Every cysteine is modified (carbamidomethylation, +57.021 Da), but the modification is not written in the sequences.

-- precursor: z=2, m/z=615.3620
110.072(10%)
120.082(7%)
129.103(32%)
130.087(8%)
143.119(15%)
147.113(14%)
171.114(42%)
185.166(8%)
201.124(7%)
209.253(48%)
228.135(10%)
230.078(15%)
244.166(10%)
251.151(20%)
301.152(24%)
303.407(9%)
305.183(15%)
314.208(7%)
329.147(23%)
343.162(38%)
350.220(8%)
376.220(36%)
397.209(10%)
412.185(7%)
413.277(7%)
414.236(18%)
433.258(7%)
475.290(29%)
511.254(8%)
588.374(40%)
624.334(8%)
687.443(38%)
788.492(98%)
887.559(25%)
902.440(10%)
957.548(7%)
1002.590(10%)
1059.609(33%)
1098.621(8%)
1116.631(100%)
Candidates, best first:
#1 IGGDVTVLVAGTK (confidence 0.99)
Mods: none
Elemental formula: C54H96N14O18
Precursor mass error: +5.5 ppm
Bond coverage: 11 of 12
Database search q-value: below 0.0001
Source protein: LD07532p (wal, Q7KLW5)
Location: 56-68
Observed mass: 1228.709 Da
Residues whose order the peaks leave open: G11-T12
Interpreted peaks:
m/z 147.113: y1
m/z 305.183: y3
m/z 376.220: y4
m/z 475.290: y5
m/z 588.374: y6
m/z 687.443: y7
m/z 788.492: y8
m/z 887.559: y9
m/z 1002.590: y10
m/z 1059.609: y11
m/z 1116.631: y12
m/z 171.114: b2
m/z 228.135: b3
m/z 343.162: b4
m/z 129.103: y1-18
m/z 130.087: y1-17
m/z 1098.621: y12-18
m/z 624.334: b7-18
m/z 143.119: a2
m/z 201.124: VT internal
m/z 230.078: GGD internal
m/z 314.208: TVL internal
m/z 329.147: GGDV internal
m/z 413.277: VTVL internal

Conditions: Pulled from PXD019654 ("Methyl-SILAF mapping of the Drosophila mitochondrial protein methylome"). The sample analysed here came from Drosophila melanogaster. Digested with trypsin. Ion dissociation was performed by HCD.